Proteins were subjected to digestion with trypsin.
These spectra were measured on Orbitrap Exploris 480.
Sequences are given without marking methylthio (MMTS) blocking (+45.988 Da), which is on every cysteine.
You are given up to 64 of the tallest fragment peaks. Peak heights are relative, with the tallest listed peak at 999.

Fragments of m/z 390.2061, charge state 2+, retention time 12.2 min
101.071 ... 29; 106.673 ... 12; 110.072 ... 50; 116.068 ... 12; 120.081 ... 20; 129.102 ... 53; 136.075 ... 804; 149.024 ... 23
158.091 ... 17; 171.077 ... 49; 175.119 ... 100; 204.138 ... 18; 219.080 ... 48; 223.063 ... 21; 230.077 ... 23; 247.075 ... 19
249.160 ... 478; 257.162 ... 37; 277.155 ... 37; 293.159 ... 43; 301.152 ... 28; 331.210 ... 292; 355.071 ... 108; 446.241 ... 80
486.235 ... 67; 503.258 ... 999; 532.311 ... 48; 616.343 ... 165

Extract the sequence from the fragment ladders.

The precursor has m/z 390.2061 and charge 2+, which gives a neutral mass of 778.398 Da.

For the y series, read from the C-terminus and start from water plus a proton (19.018):
y1 175.119: +156.101 = R
y ion 331.210: +156.091 = a gap consistent with R, or G + V
y ion 446.241: +115.031 = possibly D
y ion 503.258: +57.017 = G
y ion 616.343: +113.085 = L/I
Taking the last y ion from MH+ leaves 163.06 = Y

So far the sequence reads YLG[115.031][156.091]R, with masses in place of the unread parts. Any L could be I.

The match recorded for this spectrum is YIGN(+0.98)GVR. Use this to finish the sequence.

115.031: N(+0.98), 115.027 by calculation
156.091: GV, 156.090 by calculation
Whole peptide: calculated 778.397 Da, measured 778.398.

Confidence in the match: almost certain, 99%
Identified fragments: 136.075 -> imm. Y; 158.091 -> y1-NH3; 175.119 -> y1; 230.077 -> int(GN(+0.98)G); 249.160 -> a2; 257.162 -> y2-NH3; 277.155 -> b2; 331.210 -> y3; 446.241 -> y4; 486.235 -> y5-NH3; 503.258 -> y5; 616.343 -> y6